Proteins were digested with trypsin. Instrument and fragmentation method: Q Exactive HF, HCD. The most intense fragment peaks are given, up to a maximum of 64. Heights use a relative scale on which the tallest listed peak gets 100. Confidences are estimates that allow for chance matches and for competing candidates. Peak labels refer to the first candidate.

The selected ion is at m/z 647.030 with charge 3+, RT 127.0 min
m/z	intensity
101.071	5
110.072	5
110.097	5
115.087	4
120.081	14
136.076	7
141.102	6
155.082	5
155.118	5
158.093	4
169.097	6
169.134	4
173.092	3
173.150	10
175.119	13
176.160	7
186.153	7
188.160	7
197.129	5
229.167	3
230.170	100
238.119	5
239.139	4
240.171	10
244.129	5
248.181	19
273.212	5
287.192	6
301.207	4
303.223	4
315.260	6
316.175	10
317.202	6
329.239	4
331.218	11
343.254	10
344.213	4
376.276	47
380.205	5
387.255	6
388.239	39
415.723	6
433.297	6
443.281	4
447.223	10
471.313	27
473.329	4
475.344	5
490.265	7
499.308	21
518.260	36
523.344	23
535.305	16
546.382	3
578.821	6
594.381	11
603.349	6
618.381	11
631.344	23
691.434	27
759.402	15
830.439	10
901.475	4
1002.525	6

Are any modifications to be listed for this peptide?
Reportable modification: yes; a TMT 6/10/11-plex tag on the N-terminus, carbamidomethylation on C2, oxidation on M8 and a TMT 6/10/11-plex tag on K14.

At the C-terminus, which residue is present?
K = lysine.

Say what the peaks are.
{"101.071": "Imm-Q", "120.081": "Imm-F", "230.170": "whole tag", "287.192": "b1", "376.276": "y1", "447.223": "b2", "490.265": "a3", "518.260": "b3", "523.344": "y2", "594.381": "y3", "603.349": "a4", "631.344": "b4", "691.434": "y4", "759.402": "b5", "830.439": "b6", "901.475": "b7"}

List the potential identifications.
{"(+229.16)-GC(+57.02)ALQAAM(+15.99)LSPAFK(+229.16)": 0.90}